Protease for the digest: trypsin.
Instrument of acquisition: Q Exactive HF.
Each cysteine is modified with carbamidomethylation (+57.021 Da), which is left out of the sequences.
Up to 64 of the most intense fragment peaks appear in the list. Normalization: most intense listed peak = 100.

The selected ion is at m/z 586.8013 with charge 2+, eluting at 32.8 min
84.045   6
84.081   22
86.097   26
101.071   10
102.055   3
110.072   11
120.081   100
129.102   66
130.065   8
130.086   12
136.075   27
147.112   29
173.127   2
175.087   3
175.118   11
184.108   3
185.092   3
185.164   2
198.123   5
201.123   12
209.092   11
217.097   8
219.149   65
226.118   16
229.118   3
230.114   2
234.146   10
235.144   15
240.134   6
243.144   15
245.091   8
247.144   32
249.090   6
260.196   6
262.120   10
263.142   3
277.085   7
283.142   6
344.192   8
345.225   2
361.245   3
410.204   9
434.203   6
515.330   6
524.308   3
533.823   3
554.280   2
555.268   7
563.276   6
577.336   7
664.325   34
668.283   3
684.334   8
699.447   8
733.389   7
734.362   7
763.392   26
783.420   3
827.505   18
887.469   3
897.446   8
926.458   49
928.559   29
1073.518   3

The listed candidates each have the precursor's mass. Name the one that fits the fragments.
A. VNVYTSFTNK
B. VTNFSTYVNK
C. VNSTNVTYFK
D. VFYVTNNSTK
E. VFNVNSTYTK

D
In terms of matched b and y ions, the counts are 3 for A, 3 for B, 2 for C, 8 for D and 4 for E.

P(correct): 99%
Identified fragments:
84.08	imm(K-17)
120.08	imm(F)
129.10	y1-18
130.09	y1-17
136.08	imm(Y)
147.11	y1
173.13	internal-VT-28
201.12	internal-VT
219.15	a2
247.14	b2
410.20	b3
563.28	y5
664.33	y6
763.39	y7
926.46	y8
1073.52	y9
Likely co-fragmented peptide: NKTQLAAVIGR (2+), giving y1 175.12, b2 243.14, b3 344.19, y3 345.23, y5 515.33, y7 699.45, y8 827.51, y9 928.56